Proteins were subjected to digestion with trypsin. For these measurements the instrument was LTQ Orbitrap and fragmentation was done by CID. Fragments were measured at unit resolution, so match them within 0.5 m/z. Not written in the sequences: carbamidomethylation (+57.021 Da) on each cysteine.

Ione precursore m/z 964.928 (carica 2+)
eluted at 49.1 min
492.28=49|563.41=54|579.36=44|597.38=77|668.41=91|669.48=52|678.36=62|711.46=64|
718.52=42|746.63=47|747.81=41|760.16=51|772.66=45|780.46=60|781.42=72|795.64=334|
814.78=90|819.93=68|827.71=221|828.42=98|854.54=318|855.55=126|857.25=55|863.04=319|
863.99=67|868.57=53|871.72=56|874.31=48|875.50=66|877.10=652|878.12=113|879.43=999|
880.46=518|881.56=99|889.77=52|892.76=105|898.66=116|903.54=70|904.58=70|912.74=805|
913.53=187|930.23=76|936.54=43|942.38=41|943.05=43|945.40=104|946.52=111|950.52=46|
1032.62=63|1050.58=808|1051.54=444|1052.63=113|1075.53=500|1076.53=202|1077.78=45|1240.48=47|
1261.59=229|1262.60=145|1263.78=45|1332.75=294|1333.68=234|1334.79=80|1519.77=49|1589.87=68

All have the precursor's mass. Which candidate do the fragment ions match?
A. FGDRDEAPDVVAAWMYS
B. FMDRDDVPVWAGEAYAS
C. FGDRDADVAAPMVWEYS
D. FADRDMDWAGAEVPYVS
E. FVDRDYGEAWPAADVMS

It is B, FMDRDDVPVWAGEAYAS.

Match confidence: 99%
Annotation: 597.38 (y(6)), 668.41 (y(7)), 854.54 (y(8)), 1050.58 (y(10)), 780.46 (b(6)), 879.43 (b(7)), 1075.53 (b(9)), 1261.59 (b(10)), 1332.75 (b(11)), 1589.87 (b(14)), 795.64 (b(14)^2+), 877.10 (b(15)^2+), 912.74 (b(16)^2+), 579.36 (y(6)-18), 1032.62 (y(10)-18), 669.48 (y(7) isotope), 855.55 (y(8) isotope), 880.46 (b(7) isotope), 1051.54 (y(10) isotope), 1076.53 (b(9) isotope), 1262.60 (b(10) isotope), 1333.68 (b(11) isotope)